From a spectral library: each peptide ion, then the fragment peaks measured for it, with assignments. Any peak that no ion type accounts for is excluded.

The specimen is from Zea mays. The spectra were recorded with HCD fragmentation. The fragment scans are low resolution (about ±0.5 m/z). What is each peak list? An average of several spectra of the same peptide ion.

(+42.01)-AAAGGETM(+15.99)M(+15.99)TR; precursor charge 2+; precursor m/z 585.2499
175.1 44 y_1
185.0 100 b_2
256.0 30 b_3
276.1 14 y_2
313.1 20 b_4
370.2 11 b_5
423.2 19 y_3
457.7 20 y_8 2+
493.3 14 y_9 2+
575.9 53 parent-H2O 2+
671.1 25 y_5
800.4 13 y_6
857.4 23 y_7
914.3 46 y_8
915.3 20 y_8 isotope
Confidence in the match: 99%

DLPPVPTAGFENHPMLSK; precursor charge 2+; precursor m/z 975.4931
147.3 6 y_1
201.2 15 a_2
229.2 11 b_2
234.3 6 y_2
326.2 6 b_3
347.3 10 y_3
423.3 9 b_4
575.4 25 y_5
576.4 9 y_5 isotope
601.4 8 b_6-H2O
688.6 16 b_13 2+
714.8 13 y_13 2+
813.3 8 y_15 2+
826.5 8 y_7
827.6 6 y_7 isotope
852.8 16 y_16-H2O 2+
861.7 100 y_16 2+
967.0 40 parent-H2O 2+
1159.7 7 y_10
1230.6 7 y_11
1231.7 6 y_11 isotope
1410.7 6 y_13-H2O
1411.8 7 y_13-NH3
1428.8 50 y_13
1429.8 36 y_13 isotope
1624.9 11 y_15
1625.9 8 y_15 isotope
Confidence in the match: 99%

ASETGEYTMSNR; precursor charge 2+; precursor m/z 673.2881
136.1 5 Y immonium
141.1 15 b_2-H2O
159.1 21 b_2
175.1 9 y_1
270.2 25 b_3-H2O
272.2 3 y_2-NH3
288.2 12 b_3
289.3 7 y_2
359.2 5 y_3-NH3
371.3 8 b_4-H2O
376.3 24 y_3
377.2 5 y_3 isotope
389.3 6 b_4
428.3 3 b_5-H2O
490.3 3 y_4-NH3
507.3 29 y_4
508.3 4 y_4 isotope
557.3 5 b_6-H2O
591.4 3 y_5-NH3
608.4 59 y_5
609.4 12 y_5 isotope
753.5 4 y_6-H2O
771.5 84 y_6
772.5 21 y_6 isotope
882.5 4 y_7-H2O
900.5 29 y_7
901.5 9 y_7 isotope
939.6 6 y_8-H2O
957.5 100 y_8
958.5 33 y_8 isotope
1040.6 6 y_9-H2O
1058.6 62 y_9
1059.5 21 y_9 isotope
1169.6 6 y_10-H2O
1187.6 10 y_10
1188.7 4 y_10 isotope
Confidence in the match: 99%